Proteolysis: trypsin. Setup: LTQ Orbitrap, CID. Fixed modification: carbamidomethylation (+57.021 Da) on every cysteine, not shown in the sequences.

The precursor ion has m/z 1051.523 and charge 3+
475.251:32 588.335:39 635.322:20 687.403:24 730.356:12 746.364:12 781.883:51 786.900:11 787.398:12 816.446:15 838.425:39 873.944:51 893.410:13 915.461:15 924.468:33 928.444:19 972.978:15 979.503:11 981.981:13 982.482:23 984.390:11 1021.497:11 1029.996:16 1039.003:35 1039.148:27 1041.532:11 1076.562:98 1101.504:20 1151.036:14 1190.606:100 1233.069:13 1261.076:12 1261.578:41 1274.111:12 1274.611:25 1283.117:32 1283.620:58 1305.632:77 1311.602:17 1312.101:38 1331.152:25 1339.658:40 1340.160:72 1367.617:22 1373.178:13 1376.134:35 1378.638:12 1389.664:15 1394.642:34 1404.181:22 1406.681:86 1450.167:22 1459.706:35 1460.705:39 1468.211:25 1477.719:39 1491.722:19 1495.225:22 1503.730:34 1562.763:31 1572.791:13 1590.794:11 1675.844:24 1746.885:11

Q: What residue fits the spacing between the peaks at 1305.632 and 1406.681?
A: For a gap of 101.049, the match is threonine (T), with residue mass 101.048.

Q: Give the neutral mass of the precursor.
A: A neutral mass of 3151.547 Da follows from (m/z − 1.00728) × 3.

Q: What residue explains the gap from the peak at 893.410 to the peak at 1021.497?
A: It works out to 128.087, which fits lysine (K) (residue mass 128.095).

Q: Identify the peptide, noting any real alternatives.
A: {"NYIMIEEKPMEIALATDNPYEVLEQAK": "confident"}

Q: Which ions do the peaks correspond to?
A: y4 (475.251); y5 (588.335); b5 (635.322); y6 (687.403); y13-H2O++ (730.356); b12++ (746.364); b13++ (781.883); y14-H2O++ (786.900); y14-NH3++ (787.398); y7 (816.446); b14++ (838.425); b15++ (873.944); b7 (893.410); b16-H2O++ (915.461); b16++ (924.468); b17-H2O++ (972.978); y8 (979.503); b17++ (981.981); b17++ iso1 (982.482); b8 (1021.497); b18-H2O++ (1029.996); b18++ (1039.003); y9 (1076.562); y10 (1190.606); b22-H2O++ (1274.111); b22-NH3++ (1274.611); b22++ (1283.117); b22++ iso1 (1283.620); y11 (1305.632); b23-NH3++ (1331.152); b23++ (1339.658); b23++ iso1 (1340.160); y24-NH3++ (1373.178); b11 (1378.638); y12-NH3 (1389.664); b24++ (1404.181); y12 (1406.681); y13-H2O (1459.706); y13-H2O iso1 (1460.705); b25++ (1468.211); y13 (1477.719); b12 (1491.722); b26-NH3++ (1495.225); b26++ (1503.730); b13 (1562.763); y14-H2O (1572.791); y14 (1590.794); b14 (1675.844); b15 (1746.885)